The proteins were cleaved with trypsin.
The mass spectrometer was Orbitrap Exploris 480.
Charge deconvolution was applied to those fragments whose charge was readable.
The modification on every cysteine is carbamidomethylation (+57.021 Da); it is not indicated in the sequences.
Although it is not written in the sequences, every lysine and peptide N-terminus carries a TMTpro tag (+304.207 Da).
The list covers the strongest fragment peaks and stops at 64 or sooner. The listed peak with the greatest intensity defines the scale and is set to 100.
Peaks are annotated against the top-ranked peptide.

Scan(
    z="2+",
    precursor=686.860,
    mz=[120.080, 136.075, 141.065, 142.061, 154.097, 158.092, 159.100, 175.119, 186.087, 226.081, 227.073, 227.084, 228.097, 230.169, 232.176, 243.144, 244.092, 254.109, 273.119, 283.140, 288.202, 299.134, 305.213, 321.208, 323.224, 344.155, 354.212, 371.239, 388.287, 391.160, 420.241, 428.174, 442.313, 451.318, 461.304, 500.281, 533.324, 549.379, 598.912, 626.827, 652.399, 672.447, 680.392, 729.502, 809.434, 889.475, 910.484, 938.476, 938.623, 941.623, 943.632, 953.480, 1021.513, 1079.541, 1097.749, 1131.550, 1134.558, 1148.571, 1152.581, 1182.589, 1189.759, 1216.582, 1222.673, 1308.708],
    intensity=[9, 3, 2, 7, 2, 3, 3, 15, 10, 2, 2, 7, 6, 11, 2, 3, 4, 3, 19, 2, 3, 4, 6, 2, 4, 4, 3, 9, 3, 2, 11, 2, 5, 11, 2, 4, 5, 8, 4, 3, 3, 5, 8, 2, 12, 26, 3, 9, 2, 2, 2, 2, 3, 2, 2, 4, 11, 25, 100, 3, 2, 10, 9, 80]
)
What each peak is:
y1: 175.119
y2: 288.202
y7: 953.480
b1: 420.241
b2: 533.324
b3: 680.392
b4: 809.434
b5: 938.476
y1-NH3: 158.092
y3-CH4SO: 371.239
y4-CH4SO: 500.281
y7-CH4SO: 889.475
b6-CH4SO: 1021.513
a3: 652.399
a5: 910.484
imm. F: 120.080
intact tag: 305.213
Assignment: DLFEEM[+15.9949]IR 90%
Mods: oxidation on M6
Intensity explained: 24%
Bonds covered: 7 of 7
Observed mass: 1371.705 Da